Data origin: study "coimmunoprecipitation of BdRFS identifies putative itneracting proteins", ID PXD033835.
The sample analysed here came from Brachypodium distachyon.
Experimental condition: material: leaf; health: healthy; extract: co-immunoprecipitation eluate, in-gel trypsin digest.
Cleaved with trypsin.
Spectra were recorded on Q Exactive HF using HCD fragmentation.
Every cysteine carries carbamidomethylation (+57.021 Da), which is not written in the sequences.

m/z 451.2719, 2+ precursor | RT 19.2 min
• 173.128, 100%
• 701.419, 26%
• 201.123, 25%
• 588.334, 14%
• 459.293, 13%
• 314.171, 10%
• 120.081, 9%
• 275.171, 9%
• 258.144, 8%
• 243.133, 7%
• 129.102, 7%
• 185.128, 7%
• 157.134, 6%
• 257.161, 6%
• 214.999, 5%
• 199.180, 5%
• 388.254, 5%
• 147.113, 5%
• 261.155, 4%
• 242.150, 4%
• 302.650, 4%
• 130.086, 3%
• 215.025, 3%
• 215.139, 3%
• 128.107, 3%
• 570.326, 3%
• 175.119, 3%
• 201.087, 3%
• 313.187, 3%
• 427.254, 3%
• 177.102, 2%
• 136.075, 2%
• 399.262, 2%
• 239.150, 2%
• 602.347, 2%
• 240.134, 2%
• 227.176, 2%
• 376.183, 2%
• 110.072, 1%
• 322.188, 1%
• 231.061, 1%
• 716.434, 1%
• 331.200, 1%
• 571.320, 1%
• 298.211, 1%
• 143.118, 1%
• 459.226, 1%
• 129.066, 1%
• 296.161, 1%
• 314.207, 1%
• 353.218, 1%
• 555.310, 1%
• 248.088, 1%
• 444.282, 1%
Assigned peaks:
y1 +K: 147.11
y2 +Q: 275.17
y3 +L: 388.25
y4 +A: 459.29
y5 +E: 588.33
y6 +L: 701.42
b2 +SL: 201.12
b3 +L: 314.21
y1-H2O: 129.10
y1-NH3: 130.09
y2-H2O: 257.16
y2-NH3: 258.14
y5-H2O: 570.33
a2: 173.13
int AL-CO: 157.13
int AL: 185.13
int LL-CO: 199.18
int EA: 201.09
int LE-CO: 215.14
int LL: 227.18
int LQ: 242.15
int LE: 243.13
int LEA-H2O: 296.16
int ALQ: 313.19
int LEA: 314.17
int LLEA: 427.25
Leading candidate: SLLEALQK
ID confidence: 0.99
Modified residues: none; Molecular formula: C40H72N10O13; Calculated mass: 900.5280 Da; Error: +1.3 ppm; Organism: Brachypodium distachyon; Residues the ladder does not order: S1-L2